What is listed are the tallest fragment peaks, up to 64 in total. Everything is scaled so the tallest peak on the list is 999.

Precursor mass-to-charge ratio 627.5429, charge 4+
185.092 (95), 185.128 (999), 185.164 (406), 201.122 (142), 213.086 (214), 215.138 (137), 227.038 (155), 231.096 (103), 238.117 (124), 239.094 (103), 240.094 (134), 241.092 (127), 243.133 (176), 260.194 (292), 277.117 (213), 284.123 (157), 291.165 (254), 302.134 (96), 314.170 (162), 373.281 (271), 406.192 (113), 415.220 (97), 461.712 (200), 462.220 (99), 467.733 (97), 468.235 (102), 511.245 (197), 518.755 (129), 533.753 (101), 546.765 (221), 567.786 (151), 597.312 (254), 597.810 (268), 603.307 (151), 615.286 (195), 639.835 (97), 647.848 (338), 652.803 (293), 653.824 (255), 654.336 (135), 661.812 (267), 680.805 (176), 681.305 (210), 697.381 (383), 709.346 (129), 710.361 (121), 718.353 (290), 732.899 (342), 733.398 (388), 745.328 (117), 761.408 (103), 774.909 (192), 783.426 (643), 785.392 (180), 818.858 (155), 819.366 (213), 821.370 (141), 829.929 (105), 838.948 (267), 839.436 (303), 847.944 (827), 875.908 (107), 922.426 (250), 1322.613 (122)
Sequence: LVDSNTQIFEMYGSHGHGKDSGK
Conf.: 0.90
Mods: none
Precursor error: -4.9 ppm
Share of listed intensity explained: 18%
Bonds covered: 9 of 22
Organism: Nitrospira moscoviensis
Peak identities:
ion	m/z
a_2	185.164
y_3	291.165
y_4	406.192
b_4	415.220
b_5-H2O	511.245
y_11++	533.753
y_12++	615.286
y_13++	680.805
y_13++ isotope	681.305
y_7-H2O	710.361
y_14++	745.328
y_8	785.392
y_15++	818.858
y_15++ isotope	819.366

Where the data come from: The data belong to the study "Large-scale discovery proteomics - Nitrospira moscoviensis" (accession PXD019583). The sample was obtained from Nitrospira moscoviensis. Conditions of this sample: run type: fraction series; strain: M-1; genome: NZ_CP011801.1; material: cells; medium: NOB mineral salts medium with nitrite; setting: membrane bioreactor, steady state; extract: soluble protein fraction, high pH reversed-phase fractionated; fraction: high pH fraction 6. For digestion, trypsin was used. The instrument used was Q Exactive.